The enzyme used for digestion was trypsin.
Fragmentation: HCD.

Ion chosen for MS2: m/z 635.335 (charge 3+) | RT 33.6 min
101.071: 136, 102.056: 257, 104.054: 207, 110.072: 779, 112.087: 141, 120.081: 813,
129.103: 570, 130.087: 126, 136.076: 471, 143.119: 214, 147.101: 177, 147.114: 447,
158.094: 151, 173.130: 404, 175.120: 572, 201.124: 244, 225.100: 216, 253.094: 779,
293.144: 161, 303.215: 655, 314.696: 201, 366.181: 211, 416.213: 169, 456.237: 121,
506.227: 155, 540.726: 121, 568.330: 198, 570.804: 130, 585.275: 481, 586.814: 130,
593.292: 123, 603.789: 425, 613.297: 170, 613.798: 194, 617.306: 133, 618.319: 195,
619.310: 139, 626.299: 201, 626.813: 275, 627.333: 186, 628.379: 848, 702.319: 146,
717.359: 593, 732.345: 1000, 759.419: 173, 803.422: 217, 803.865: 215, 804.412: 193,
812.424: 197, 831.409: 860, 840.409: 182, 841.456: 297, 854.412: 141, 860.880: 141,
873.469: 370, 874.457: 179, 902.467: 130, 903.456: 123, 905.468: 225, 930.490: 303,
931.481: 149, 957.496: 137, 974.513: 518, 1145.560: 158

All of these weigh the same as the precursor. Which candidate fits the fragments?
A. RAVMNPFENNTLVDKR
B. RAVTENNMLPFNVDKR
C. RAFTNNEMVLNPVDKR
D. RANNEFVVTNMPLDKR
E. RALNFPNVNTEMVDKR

RANNEFVVTNMPLDKR, listed as D.

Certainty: 0.99
Annotation: {"y1": 175.120, "y2": 303.215, "y5": 628.379, "y5²⁺": 314.696, "y6": 759.419, "y7": 873.469, "y8": 974.513, "y15²⁺": 874.457, "b4": 456.237, "b5": 585.275, "b5²⁺": 293.144, "b6": 732.345, "b7": 831.409, "b7²⁺": 416.213, "b8": 930.490, "b10": 1145.560, "y1-NH3": 158.094, "y8-NH3": 957.496, "a7": 803.422, "internal VT-CO": 173.130, "internal VT": 201.124, "imm. E": 102.056, "imm. M": 104.054, "imm. R-NH3": 112.087, "imm. F": 120.081}